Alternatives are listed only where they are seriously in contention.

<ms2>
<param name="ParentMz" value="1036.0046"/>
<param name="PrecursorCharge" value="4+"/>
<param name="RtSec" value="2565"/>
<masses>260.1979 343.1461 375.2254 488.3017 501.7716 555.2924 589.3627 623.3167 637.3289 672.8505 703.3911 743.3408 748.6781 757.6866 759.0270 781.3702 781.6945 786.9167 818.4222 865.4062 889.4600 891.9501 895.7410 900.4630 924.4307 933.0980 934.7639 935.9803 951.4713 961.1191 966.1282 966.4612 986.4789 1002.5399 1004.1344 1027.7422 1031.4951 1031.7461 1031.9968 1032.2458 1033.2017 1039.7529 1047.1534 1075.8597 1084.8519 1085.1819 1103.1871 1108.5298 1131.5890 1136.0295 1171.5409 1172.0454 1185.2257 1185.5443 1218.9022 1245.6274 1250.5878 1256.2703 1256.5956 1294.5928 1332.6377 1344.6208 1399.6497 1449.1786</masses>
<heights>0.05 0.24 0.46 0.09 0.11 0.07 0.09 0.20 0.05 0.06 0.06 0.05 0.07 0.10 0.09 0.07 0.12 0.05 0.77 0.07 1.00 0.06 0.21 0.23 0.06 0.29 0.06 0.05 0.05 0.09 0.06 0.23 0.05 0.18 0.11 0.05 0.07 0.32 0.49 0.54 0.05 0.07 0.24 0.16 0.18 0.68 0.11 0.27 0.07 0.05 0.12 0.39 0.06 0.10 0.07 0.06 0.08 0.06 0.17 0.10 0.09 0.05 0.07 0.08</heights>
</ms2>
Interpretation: TLRPYDDKGNLEYYQNNWAPMNIVNELAN[+0.9840]NTLDIK [0.70] / TLRPYDDKGNLEYYQNNWAPMNIVNELANN[+0.9840]TLDIK [0.15]
Neutral mass: 4139.989 Da
What each peak is (first sequence): 260.1979: y2; 375.2254: y3; 488.3017: y4; 589.3627: y5; 703.3911: y6; 818.4222: y7; 889.4600: y8; 1002.5399: y9; 501.7716: y9 2+; 1131.5890: y10; 1245.6274: y11; 623.3167: y11 2+; 672.8505: y12 2+; 900.4630: y16 2+; 935.9803: y17 2+; 637.3289: b11 2+; 1136.0295: b18 2+; 757.6866: b18 3+; 1171.5409: b19 2+; 781.3702: b19 3+; 933.0980: b23 3+; 966.1282: b24 3+; 1004.1344: b25 3+; 1047.1534: b26 3+; 1084.8519: b27 3+; 1108.5298: b28 3+; 1256.2703: b32 3+; 1294.5928: b33 3+; 891.9501: y16-NH3 2+; 1031.4951: prec-H2O 4+; 1031.7461: prec-NH3 4+; 555.2924: int(PMNIV); 1031.9968: prec-NH3 4+ iso1; 1032.2458: prec-NH3 4+ iso2; 1256.5956: b32 3+ iso1

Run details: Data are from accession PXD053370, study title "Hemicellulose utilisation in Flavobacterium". Source species: Flavobacterium sp. F52. Sample conditions: strain: DSM2064 (UW101); material: whole cells; medium: minimal A medium with xyloglucan. Protein digestion was performed with trypsin. These spectra were measured on Orbitrap Fusion.